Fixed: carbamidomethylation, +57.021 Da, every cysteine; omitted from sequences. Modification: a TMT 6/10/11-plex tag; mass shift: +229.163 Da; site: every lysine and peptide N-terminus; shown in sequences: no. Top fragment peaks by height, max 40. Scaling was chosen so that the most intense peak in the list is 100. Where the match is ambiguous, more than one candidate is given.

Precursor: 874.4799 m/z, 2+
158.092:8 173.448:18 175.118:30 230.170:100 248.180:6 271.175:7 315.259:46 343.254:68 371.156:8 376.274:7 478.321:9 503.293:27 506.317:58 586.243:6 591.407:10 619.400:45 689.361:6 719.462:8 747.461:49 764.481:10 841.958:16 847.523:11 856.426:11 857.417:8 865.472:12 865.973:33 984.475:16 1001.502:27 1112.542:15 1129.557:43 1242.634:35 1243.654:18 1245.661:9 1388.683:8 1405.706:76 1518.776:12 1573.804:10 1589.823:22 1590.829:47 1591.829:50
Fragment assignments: 175.12 y1 +R; 503.29 y4 +SQL; 689.36 y6 +GE; 1001.50 y9 +QPS; 1129.56 y10 +Q; 1242.63 y11 +L; 1405.71 y12 +Y; 343.25 b1 +I; 506.32 b2 +Y; 619.40 b3 +L; 747.46 b4 +Q; 1245.66 b9; 158.09 y1-17; 271.18 y2-17; 984.48 y9-17; 1388.68 y12-17; 315.26 a1; 478.32 a2; 591.41 a3; 719.46 a4; 865.47 parent-18^2; 865.97 parent-17^2; 371.16 int. PSGE; 586.24 int. PSGESQ; 230.17 intact tag
Call: IYLQQPSGESQLR - 99%
Elemental formula: C74[13C]4H127N20[15N]O24
Theoretical neutral mass: 1746.9467 Da
Mass error: -0.9 ppm
Intensity explained: 74%
Neutral mass: 1746.945 Da
Order taken from the database: Q5-S7, G8-E9, S10-L12

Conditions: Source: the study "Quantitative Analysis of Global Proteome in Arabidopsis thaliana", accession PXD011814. The sample is from Arabidopsis thaliana. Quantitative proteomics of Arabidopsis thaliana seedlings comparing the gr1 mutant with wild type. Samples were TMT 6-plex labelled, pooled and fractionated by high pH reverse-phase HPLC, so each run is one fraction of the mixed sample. For digestion, trypsin was used. Instrument used: Q Exactive. Fragmentation used: HCD.